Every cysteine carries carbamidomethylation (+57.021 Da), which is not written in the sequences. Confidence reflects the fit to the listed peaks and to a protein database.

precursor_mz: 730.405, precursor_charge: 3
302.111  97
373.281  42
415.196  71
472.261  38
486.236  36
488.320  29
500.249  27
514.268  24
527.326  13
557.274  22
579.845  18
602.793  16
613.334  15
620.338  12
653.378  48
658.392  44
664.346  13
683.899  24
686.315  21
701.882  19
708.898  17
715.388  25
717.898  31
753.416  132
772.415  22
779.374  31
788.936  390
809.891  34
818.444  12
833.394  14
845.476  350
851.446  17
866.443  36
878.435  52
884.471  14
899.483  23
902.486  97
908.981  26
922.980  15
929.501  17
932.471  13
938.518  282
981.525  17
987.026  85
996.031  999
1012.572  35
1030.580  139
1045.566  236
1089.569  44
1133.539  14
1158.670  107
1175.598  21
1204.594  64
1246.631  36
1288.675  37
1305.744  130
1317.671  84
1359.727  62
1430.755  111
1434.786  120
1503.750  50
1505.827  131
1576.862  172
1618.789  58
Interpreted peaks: 996.031 is y17++, 788.936 is y14++, 845.476 is y15++, 938.518 is y16++, 1045.566 is y18++, 1576.862 is y14+, 1030.580 is y9+, 753.416 is y13++, 1505.827 is y13+, 1305.744 is y11+, 1434.786 is y12+, 1158.670 is y10+, 902.486 is y8+, 987.026 is y17-H2O++, 415.196 is int. DWL, 653.378 is y11++, 373.281 is y3+, 486.236 is int. DWLA, 866.443 is b8-H2O+, 1012.572 is y9-H2O+, 717.898 is y12++, 500.249 is b4+, 514.268 is int. VDWL, 579.845 is y10++, 708.898 is y12-H2O++, 851.446 is b15++, 613.334 is b5+, 884.471 is y8-H2O+
Possible peptides:
#1 VVDWLAAEFKKDEGIDLLK [0.99]
PTMs: none | Explained intensity: 76% | Bonds covered: 13 of 18 | Measured neutral mass: 2188.193 Da

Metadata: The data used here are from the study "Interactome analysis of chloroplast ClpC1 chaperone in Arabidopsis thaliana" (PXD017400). Material from Arabidopsis thaliana was analysed. Sample details: material: rosette leaf, StrepTactin affinity eluate. Peptides were generated by digestion with trypsin. Which instrument? Q Exactive.